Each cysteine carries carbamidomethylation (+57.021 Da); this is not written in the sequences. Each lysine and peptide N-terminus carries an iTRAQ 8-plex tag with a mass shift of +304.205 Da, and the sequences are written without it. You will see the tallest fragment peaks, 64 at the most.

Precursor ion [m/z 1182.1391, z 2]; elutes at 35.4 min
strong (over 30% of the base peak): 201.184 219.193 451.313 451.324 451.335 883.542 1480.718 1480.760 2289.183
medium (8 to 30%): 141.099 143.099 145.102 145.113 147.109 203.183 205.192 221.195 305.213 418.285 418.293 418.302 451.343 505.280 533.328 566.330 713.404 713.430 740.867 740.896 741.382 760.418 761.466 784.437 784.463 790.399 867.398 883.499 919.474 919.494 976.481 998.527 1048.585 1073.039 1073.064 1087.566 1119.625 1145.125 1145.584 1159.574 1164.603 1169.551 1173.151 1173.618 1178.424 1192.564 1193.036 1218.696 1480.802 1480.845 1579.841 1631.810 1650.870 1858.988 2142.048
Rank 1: AEREESLVFDVAFDK, 99%
Mods: only the fixed ones
Mass error: +0.3 ppm
Explained peaks:
305.21 → tag ion
451.31 → y1
713.40 → y3
740.90 → b10^2+
784.46 → y4
919.47 → b5
998.53 → y6
1173.15 → prec-H2O^2+
1173.62 → prec-NH3^2+
1480.76 → b10
1579.84 → b11
1650.87 → b12
1858.99 → y13

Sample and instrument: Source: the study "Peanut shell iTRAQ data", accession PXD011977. Biological source: Arachis hypogaea. Cleaved with trypsin. Mass spectrometer: TripleTOF 5600.